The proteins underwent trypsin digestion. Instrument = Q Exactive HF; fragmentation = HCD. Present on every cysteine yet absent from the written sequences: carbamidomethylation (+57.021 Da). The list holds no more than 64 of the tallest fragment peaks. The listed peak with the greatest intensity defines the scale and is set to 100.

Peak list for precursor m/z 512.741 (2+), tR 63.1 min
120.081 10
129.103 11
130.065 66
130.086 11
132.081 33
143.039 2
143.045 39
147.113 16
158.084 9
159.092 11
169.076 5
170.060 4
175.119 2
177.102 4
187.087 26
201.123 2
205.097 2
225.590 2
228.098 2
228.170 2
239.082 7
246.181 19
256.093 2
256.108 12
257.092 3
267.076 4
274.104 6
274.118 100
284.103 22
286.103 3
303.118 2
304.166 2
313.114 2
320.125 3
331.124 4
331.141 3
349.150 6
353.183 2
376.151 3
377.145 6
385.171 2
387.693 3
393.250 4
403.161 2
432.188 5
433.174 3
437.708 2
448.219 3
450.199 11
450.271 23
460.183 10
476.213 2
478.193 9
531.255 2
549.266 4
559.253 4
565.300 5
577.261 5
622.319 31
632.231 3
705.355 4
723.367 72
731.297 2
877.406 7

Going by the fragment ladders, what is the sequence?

Precursor record: m/z 512.741 | charge 2+ | neutral mass 1023.467 Da.

The y series is read from the C-terminus and starts from water plus a proton (19.018):
y1 147.113: +128.095 = K
y2 246.181: +99.068 = V
y3 393.250: +147.069 = F
y4 450.271: +57.021 = G
y5 565.300: +115.029 = D
y6 622.319: +57.019 = G
y7 723.367: +101.048 = T
Gap between the last y ion and the whole peptide (MH+): 301.11 = a mass that would fit D + W

b ions, from the N-terminus, starting at a proton (1.007):
b 403.161: +402.154 = a gap that this step does not resolve
b 460.183: +57.022 = G
b 632.231: +172.048 = a mass that would fit D + G
The last b ion falls 374.23 short of MH+ minus water, which corresponds to a gap that this step does not resolve

What the steps support is {301.11}TGDGFVK; they leave the rest open.

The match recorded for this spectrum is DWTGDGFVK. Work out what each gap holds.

301.11 Da is DW, whose residues add up to 301.106.
Its calculated mass is 1023.466 Da, and the precursor gives 1023.467.

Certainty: high, 99%
Peak annotations:
274.118 → a2
723.367 → y7
622.319 → y6
450.271 → y4
284.103 → b2-H2O
246.181 → y2
147.113 → y1
130.086 → y1-NH3
159.092 → W immonium
129.103 → y1-H2O
120.081 → F immonium
460.183 → b4
377.145 → internal-GDGF
274.104 → internal-TGD
565.300 → y5
432.188 → a4
705.355 → y7-H2O
331.124 → internal-TGDG
177.102 → internal-GF-CO
393.250 → y3
632.231 → b6
320.125 → internal-DGF
353.183 → y7-H2O++
256.093 → internal-TGD-H2O
205.097 → internal-GF
228.170 → y2-H2O
403.161 → b3
304.166 → internal-GFV